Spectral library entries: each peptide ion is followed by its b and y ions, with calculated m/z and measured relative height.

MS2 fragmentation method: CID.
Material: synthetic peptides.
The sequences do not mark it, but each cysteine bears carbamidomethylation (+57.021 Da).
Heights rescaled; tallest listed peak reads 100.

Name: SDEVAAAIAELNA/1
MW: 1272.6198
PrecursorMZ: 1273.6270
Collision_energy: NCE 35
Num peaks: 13
573.251 2 b6+
630.346 4 y6+
644.289 11 b7+
701.383 3 y7+
757.373 34 b8+
772.420 3 y8+
828.410 22 b9+
843.457 2 y9+
942.525 2 y10+
957.452 76 b10+
1070.536 100 b11+
1071.568 12 y11+
1184.579 70 b12+

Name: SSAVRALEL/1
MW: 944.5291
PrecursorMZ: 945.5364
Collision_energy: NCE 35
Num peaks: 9
345.177 3 b4+
501.278 23 b5+
572.315 6 b6+
601.367 4 y5+
685.399 14 b7+
700.435 4 y6+
771.472 4 y7+
814.442 100 b8+
858.504 2 y8+

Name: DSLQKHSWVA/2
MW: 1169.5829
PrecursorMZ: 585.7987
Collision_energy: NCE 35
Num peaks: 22
189.123 3 y2+
203.066 2 b2+
286.656 4 b5++
316.150 3 b3+
355.185 2 b6++
375.203 4 y3+
398.701 2 b7++
428.227 3 y7++
444.209 5 b4+
462.235 8 y4+
484.769 9 y8++
491.741 54 b8++
528.285 45 y9++
541.275 100 b9++
572.304 1 b5+
599.294 7 y5+
709.363 4 b6+
727.389 21 y6+
796.395 17 b7+
855.447 11 y7+
968.531 2 y8+
982.474 13 b8+